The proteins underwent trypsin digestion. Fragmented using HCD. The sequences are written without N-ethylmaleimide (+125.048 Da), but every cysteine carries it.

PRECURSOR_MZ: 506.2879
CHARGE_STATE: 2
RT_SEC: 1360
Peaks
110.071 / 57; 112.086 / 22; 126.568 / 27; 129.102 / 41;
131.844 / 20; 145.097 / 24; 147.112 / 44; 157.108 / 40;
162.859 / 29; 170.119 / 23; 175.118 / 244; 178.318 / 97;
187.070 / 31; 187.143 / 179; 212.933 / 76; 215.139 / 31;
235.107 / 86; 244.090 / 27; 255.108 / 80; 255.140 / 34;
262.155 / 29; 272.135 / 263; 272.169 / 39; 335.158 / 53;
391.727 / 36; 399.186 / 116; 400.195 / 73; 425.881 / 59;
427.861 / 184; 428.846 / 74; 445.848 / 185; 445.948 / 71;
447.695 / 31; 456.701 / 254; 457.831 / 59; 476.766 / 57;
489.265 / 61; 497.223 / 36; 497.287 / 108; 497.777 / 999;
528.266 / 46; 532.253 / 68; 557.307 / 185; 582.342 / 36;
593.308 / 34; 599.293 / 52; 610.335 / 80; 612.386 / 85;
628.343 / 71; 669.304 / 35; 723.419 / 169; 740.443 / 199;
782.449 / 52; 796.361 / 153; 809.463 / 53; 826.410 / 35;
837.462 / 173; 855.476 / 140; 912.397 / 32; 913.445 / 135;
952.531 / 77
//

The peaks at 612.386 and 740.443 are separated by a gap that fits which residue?
Taking the difference yields 128.057, in agreement with glutamine (Q), residue mass 128.059.

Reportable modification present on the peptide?
Negative.

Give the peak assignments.
175.118 (y1 +R); 612.386 (y5); 740.443 (y6 +Q); 855.476 (y7 +D); 272.135 (b2 +RD); 400.195 (b3 +Q); 610.335 (b5 +PL); 723.419 (b6 +L); 837.462 (b7 +N); 157.108 (y1-H2O); 255.108 (b2-NH3); 593.308 (b5-NH3); 582.342 (a5); 809.463 (a7); 497.287 (parent-H2O++); 497.777 (parent-NH3++); 112.086 (immonium R-NH3)

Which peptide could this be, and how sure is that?
RDQPLLNR
Assignment confidence: 0.99
Competing matches: none found

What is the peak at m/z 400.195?
The annotation at m/z 400.195 is b3, which stands for the first 3 residues (RDQ), charge 1+.

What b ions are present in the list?
b2, b3, b5, b6 and b7.

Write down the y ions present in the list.
y1, y5, y6 and y7.